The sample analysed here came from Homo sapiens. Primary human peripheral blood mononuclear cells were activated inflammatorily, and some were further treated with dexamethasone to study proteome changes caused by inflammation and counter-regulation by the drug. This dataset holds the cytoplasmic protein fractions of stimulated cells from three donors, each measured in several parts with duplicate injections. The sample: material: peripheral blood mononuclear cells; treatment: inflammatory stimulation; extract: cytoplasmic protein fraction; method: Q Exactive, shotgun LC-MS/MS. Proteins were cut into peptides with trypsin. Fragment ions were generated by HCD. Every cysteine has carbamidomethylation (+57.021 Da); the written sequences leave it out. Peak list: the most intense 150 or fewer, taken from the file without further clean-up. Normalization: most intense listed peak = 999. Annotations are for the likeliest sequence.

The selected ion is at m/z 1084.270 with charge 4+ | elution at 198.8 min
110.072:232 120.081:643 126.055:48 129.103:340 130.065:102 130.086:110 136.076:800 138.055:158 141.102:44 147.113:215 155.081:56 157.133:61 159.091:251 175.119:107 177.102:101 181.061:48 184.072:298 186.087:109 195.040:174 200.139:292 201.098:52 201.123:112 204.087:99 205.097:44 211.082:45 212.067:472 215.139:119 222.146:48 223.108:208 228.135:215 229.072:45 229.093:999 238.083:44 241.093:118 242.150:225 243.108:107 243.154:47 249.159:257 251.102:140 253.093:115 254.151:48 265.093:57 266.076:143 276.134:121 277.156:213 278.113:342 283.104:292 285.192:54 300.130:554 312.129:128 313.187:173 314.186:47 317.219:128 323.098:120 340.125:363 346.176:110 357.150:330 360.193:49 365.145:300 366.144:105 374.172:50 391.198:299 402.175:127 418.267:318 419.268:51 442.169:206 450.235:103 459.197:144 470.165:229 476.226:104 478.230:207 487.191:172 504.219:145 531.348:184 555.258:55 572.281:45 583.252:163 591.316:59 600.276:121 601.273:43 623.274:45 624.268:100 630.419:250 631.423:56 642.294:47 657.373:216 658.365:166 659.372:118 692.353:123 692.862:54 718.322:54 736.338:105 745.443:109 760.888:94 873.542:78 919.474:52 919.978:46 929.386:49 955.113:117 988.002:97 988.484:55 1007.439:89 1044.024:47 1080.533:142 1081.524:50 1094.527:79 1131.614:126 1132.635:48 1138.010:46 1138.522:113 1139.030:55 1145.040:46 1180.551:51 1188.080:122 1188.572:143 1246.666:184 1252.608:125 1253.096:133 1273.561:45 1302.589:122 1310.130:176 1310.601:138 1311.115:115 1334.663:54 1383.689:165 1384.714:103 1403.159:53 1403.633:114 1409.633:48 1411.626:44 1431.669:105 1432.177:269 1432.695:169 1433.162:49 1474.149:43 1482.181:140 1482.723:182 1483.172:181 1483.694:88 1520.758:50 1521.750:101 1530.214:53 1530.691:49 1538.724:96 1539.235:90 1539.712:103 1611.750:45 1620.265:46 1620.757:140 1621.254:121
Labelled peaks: {"147.113": "y1 +K", "317.219": "y3 +GL", "418.267": "y4 +T", "531.348": "y5 +I", "630.419": "y6 +V", "745.443": "y7 +D", "873.542": "y8 +K", "1131.614": "y10 +EE", "1246.666": "y11 +D", "1383.689": "y12 +H", "692.353": "y12²⁺", "1520.758": "y13 +H", "760.888": "y13²⁺", "919.474": "y16²⁺ +FAV", "988.002": "y17²⁺ +H", "1080.533": "y19²⁺ +AN", "1188.080": "y21²⁺ +SQ", "1252.608": "y22²⁺ +E", "1310.130": "y23²⁺ +D", "1403.159": "y24²⁺ +W", "1431.669": "y25²⁺ +G", "1482.181": "y26²⁺ +T", "988.484": "y26³⁺", "1538.724": "y27²⁺ +L", "1620.265": "y28²⁺ +Y", "229.093": "b2 +NN", "300.130": "b3 +A", "357.150": "b4 +G", "504.219": "b5 +F", "1094.527": "b10", "129.103": "y1-H2O", "130.086": "y1-NH3", "201.123": "y4-NH3²⁺", "1530.214": "y27-NH3²⁺", "1611.750": "y28-NH3²⁺", "211.082": "b2-H2O", "212.067": "b2-NH3", "283.104": "b3-NH3", "340.125": "b4-NH3", "487.191": "b5-NH3", "600.276": "b6-NH3", "201.098": "a2", "476.226": "a5", "177.102": "internal GF-CO", "186.087": "internal NA", "200.139": "internal NI-CO", "205.097": "internal GF", "215.139": "internal LT", "223.108": "internal SY-CO", "228.135": "internal NI", "243.108": "internal NAG", "249.159": "internal IY-CO", "251.102": "internal SY", "253.093": "internal HD", "276.134": "internal AGF", "277.156": "internal IY", "278.113": "internal YN", "365.145": "internal SYN", "391.198": "internal YNI", "478.230": "internal LSYN", "110.072": "Imm-H", "120.081": "Imm-F", "136.076": "Imm-Y", "159.091": "Imm-W", "419.268": "y4+i", "631.423": "y6+i", "919.978": "y16²⁺+i", "1188.572": "y21²⁺+i", "1432.177": "y25²⁺+i", "1521.750": "y13+i", "1539.235": "y27²⁺+i", "1620.757": "y28²⁺+i", "1621.254": "y28²⁺+2i"}
Putative IDs:
#1 NNAGFLSYNIYLTGWDESQANHFAVHHDEEKDVITGLK as its M+1 isotope - 0.90
Modifications: none
Molecular formula: C194H282N52O62
Calculated monoisotopic mass: 4332.0512 Da
Cleavages seen: 26 of 37
Protein: NADPH oxidase 2 (CYBB, P04839)
Order not fixed by the main ion series: L6-I10, S18-Q19, A20-N21, F23-V25, G36-L37